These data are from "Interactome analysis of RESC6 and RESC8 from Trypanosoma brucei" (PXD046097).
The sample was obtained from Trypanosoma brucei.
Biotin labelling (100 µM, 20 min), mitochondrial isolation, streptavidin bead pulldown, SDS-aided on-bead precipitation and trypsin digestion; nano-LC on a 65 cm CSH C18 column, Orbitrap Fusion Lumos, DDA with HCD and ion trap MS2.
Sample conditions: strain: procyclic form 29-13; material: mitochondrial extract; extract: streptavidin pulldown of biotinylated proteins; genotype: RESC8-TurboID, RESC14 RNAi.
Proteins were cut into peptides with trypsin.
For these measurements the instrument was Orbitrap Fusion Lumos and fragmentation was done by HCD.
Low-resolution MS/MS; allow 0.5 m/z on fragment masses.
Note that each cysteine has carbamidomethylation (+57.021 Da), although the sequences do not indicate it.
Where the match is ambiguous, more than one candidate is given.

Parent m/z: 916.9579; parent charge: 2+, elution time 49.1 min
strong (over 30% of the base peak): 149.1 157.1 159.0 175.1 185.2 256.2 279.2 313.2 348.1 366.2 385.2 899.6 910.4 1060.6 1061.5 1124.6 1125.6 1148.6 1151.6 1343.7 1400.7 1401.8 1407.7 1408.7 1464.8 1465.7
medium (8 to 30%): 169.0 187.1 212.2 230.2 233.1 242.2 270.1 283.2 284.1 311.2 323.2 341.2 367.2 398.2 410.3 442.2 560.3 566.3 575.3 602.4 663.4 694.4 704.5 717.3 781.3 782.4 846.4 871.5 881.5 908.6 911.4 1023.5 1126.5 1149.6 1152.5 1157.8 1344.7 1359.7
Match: ALALGPSVTIEDEM(+15.99)QSR (prob. 0.99)
Elemental formula: C76H129N21O29S
Calculated mass: 1831.8986 Da
Explained intensity: 36%
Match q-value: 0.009
Taxon: Trypanosoma brucei
Precursor neutral mass: 1831.901 Da
Matched peaks: b3 256.2 | b2 185.2 | y9 1124.6 | a2 or y1-H2O 157.1 | y13 1464.8 | y12 1407.7 | y13 M+1 1465.7 | y7 910.4 | y9 M+1 1125.6 | y1 175.1 | y12 M+1 1408.7 | y16²⁺ 881.5 | a4 341.2 | y12²⁺ 704.5 | y8 1023.5 | y7 M+1 911.4 | y6 781.3 | a5 398.2